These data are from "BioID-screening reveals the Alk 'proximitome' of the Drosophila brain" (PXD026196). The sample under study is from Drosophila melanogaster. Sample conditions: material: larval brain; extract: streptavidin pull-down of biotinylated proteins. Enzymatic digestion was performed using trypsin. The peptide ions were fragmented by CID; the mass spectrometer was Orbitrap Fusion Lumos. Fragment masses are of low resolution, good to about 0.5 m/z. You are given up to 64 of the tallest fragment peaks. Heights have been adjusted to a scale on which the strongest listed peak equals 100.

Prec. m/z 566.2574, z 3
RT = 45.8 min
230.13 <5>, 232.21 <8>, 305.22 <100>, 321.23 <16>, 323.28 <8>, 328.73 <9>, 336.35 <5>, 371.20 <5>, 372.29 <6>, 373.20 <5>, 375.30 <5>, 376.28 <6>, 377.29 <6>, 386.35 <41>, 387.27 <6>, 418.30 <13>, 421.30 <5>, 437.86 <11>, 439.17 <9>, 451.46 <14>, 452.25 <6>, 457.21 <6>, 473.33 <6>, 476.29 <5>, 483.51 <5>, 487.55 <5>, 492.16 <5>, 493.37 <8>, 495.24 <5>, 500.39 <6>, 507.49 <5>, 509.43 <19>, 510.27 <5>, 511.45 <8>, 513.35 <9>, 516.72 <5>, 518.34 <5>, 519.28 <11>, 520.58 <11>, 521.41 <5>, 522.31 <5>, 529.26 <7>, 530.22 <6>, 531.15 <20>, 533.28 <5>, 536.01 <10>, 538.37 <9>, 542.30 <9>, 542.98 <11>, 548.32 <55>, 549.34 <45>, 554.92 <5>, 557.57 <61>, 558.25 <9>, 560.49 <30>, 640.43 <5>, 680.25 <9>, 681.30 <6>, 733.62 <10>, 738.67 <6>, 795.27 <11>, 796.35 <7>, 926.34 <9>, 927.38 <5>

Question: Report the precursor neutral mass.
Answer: 1695.750 Da, which is the difference m/z − 1.00728 multiplied by 3.

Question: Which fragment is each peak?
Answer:
b7-H2O^2+	557.57
b4^2+	386.35
parent-H2O^3+	560.49
b6^2+	509.43
y4	418.30
y7	795.27
b2	519.28
b10^2+	733.62
y8	926.34
y6	680.25
b3^2+	328.73
y2	232.21
y7 iso1	796.35
a1	376.28
y8 iso1	927.38
b8^2+	640.43

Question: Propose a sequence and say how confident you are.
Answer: {"(+304.21)-VDHDMDDFGEGR": 0.95}

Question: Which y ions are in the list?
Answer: y2, y4, y6, y7 and y8.

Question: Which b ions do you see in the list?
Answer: b2, b3, b4, b6, b8 and b10.

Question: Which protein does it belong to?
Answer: LD23187p (Dmel\CG6686, Q95TU2), residues 445 to 456; the same sequence is also encoded elsewhere (other genes: 1).

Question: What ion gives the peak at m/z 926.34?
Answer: m/z 926.34 corresponds to y8, i.e. the last 8 residues (MDDFGEGR), charge 1+.